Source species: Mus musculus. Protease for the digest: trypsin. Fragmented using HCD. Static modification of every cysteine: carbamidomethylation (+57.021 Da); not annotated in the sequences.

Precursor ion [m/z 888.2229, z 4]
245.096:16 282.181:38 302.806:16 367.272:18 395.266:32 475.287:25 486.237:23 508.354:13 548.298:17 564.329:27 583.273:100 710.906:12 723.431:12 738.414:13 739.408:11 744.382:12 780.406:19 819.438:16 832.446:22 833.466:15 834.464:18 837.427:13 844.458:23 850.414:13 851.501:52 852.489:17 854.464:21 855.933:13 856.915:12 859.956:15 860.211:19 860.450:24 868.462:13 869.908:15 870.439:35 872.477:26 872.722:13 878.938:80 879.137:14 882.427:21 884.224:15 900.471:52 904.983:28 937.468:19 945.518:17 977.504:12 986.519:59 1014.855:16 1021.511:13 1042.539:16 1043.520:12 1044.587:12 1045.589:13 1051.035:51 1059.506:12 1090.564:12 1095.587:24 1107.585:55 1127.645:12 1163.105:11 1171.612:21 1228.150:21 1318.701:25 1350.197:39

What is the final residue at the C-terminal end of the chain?
Residue: lysine (K).

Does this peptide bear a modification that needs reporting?
Yes, it is modified: oxidation on M10.

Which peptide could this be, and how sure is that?
IPALLNTQPM(+15.99)LQLEYTATDRHPQALKDVQTK
Assignment confidence: 0.98

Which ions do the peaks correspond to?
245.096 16 int(PM(+15.99))
282.181 38 b3
302.806 16 n/a
367.272 18 a4
395.266 32 b4
475.287 25 y4
486.237 23 int(QPM(+15.99)L)
508.354 13 b5
548.298 17 n/a
564.329 27 y10 2+
583.273 100 n/a
710.906 12 y12 2+
723.431 12 b7
738.414 13 n/a
739.408 11 n/a
744.382 12 n/a
780.406 19 n/a
819.438 16 n/a
832.446 22 n/a
833.466 15 n/a
834.464 18 b8-NH3
837.427 13 n/a
844.458 23 n/a
850.414 13 n/a
851.501 52 b8
852.489 17 n/a
854.464 21 y15 2+
855.933 13 n/a
856.915 12 n/a
859.956 15 y30 4+
860.211 19 y30 4+ isotope
860.450 24 n/a
868.462 13 n/a
869.908 15 n/a
870.439 35 n/a
872.477 26 n/a
872.722 13 n/a
878.938 80 n/a
879.137 14 n/a
882.427 21 n/a
884.224 15 n/a
900.471 52 y23 3+
904.983 28 y16 2+
937.468 19 n/a
945.518 17 n/a
977.504 12 y17-H2O 2+
986.519 59 y17 2+
1014.855 16 y26 3+
1021.511 13 n/a
1042.539 16 y18-NH3 2+
1043.520 12 n/a
1044.587 12 n/a
1045.589 13 n/a
1051.035 51 y18 2+
1059.506 12 n/a
1090.564 12 n/a
1095.587 24 b10
1107.585 55 y19 2+
1127.645 12 y10
1163.105 11 y20-NH3 2+
1171.612 21 y20 2+
1228.150 21 y21 2+
1318.701 25 b12-H2O
1350.197 39 y23 2+